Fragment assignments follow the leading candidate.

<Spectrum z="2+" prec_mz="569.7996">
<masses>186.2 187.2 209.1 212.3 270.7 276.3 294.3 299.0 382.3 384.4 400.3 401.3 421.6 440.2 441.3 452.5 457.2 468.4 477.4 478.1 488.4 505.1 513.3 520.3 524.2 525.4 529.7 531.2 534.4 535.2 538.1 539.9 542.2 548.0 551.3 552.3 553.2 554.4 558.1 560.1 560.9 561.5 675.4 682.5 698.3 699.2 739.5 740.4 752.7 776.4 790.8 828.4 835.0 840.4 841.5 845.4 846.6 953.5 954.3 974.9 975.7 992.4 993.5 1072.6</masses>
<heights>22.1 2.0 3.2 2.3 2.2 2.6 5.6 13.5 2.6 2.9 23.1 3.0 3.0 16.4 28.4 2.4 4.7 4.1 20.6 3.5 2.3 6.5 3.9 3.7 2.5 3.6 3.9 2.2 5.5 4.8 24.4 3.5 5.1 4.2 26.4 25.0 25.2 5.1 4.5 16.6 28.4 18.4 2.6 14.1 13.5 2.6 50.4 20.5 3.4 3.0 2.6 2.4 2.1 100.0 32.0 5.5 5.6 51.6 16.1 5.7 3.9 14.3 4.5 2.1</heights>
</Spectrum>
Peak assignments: 294.3 = y2, 441.3 = y3, 682.5 = y5, 739.5 = y6, 840.4 = y7, 953.5 = y8, 477.4 = y8(2+), 186.2 = b2, 299.0 = b3, 400.3 = b4, 457.2 = b5, 698.3 = b7, 845.4 = b8, 992.4 = b9, 551.3 = y4-H2O, 382.3 = b4-H2O, 828.4 = b8-NH3, 560.9 = precursor-H2O(2+), 401.3 = b4+i, 699.2 = b7+i, 740.4 = y6+i, 841.5 = y7+i, 954.3 = y8+i, 993.5 = b9+i
Shortlist:
1) (cam)-GAITGLQFM(ox)K (70%)
Measured neutral mass: 1137.585 Da

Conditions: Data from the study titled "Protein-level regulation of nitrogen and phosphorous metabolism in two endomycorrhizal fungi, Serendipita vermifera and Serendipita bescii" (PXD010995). The sample material stems from Serendipita vermifera MAFF 305830. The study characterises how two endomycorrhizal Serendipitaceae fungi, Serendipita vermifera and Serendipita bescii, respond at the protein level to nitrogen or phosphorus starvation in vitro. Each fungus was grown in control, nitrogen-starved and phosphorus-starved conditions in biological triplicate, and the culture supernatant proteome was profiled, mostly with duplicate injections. Recorded for this sample: method: 2D LC-MS/MS, LTQ Orbitrap. Peptides were produced with trypsin as the protease. Fragments were measured at unit resolution, so match them within 0.5 m/z.